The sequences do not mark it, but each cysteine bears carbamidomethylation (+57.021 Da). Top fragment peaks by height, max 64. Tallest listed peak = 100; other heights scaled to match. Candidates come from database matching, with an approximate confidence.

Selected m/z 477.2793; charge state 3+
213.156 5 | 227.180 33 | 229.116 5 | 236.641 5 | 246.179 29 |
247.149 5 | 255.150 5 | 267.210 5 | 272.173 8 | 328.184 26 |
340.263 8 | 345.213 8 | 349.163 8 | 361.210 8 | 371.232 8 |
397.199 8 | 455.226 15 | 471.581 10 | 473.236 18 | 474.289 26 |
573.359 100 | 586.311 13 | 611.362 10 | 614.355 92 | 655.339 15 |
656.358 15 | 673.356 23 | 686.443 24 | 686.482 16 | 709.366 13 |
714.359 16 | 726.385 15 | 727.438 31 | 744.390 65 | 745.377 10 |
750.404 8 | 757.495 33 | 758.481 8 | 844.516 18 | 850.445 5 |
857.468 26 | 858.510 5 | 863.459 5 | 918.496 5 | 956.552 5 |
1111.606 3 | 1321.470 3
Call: KGAESLSALVLDVK, very strong, 99%
PTMs: none
Chemical formula: C63H112N16O21
Backbone bonds with an ion: 8 of 13
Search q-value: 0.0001
Marked peaks:
y2+: 246.179
y3+: 361.210
internal SALV: 371.232
b5-H2O+: 455.226
b5+: 473.236
y4+: 474.289
y5+: 573.359
b6+: 586.311
y12-NH3++: 614.355
b7-H2O+: 655.339
b7+: 673.356
y6+: 686.443
b8-H2O+: 726.385
b8+: 744.390
y7+: 757.495
y8+: 844.516
b9+: 857.468
b10+: 956.552

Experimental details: Species: Oncorhynchus mykiss. Experimental condition: material: posterior intestinal mucosa; treatment: Yersinia ruckeri biotype 1 (CSF007-82) bath exposure; time: 3 days post exposure; extract: FASP tryptic digest. Protease: trypsin. Mass spectrometer: TripleTOF 5600.